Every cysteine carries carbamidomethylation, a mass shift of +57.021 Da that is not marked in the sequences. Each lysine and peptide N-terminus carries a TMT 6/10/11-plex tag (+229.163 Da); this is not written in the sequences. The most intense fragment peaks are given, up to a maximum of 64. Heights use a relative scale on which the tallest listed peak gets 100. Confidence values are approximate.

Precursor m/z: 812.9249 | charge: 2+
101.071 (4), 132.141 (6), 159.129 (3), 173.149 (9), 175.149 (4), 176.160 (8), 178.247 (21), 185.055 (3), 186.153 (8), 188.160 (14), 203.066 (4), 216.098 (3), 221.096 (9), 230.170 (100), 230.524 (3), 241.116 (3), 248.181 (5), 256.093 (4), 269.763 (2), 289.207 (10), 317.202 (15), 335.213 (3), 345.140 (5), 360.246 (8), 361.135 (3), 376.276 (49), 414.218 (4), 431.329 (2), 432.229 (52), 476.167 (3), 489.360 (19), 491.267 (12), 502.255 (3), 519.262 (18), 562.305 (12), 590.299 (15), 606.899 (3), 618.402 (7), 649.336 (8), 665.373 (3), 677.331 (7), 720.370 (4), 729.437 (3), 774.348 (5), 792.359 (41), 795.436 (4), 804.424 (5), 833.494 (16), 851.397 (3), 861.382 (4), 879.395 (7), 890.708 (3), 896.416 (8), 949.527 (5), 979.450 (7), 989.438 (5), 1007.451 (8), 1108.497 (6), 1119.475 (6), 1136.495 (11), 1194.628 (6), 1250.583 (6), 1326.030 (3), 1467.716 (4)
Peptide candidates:
1. SDSASDSQEIK [almost certain]
Modified residues: only the fixed ones
Share of listed intensity explained: 73%
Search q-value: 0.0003
Species: Homo sapiens
Fragment assignments:
  230.170 tag ion
  432.229 b2+
  376.276 y1+
  792.359 b6+
  489.360 y2+
  519.262 b3+
  833.494 y5+
  590.299 b4+
  317.202 b1+
  491.267 a3+
  562.305 a4+
  1136.495 b9+
  289.207 a1+
  1007.451 b8+
  649.336 a5+
  879.395 b7+
  677.331 b5+
  618.402 y3+
  979.450 a8+
  1108.497 a9+
  1119.475 b9-NH3+
  345.140 internal SQE
  989.438 b8-H2O+
  774.348 b6-H2O+
  414.218 b2-H2O+
  101.071 immonium Q
  203.066 internal DS
  861.382 b7-H2O+
  851.397 a7+
  729.437 y4-NH3+
  361.135 internal DSAS
  216.098 internal SQ
  185.055 internal DS-H2O

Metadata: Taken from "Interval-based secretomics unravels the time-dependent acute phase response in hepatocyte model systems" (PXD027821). This sample is of Homo sapiens origin. The study measures time-resolved protein secretion of the hepatocyte cell lines HepG2 and HepaRG after acute-phase stimulation with IL1b or IL6, using short serum-free collection windows over several days. It also tests ADAM and matrix metalloprotease inhibitors, such as TAPI-0, for their effect on cell surface shedding. Samples were multiplexed with TMT labels. The sample: material: secretome (cell culture supernatant). Digestion was done with trypsin. Acquired on Q Exactive.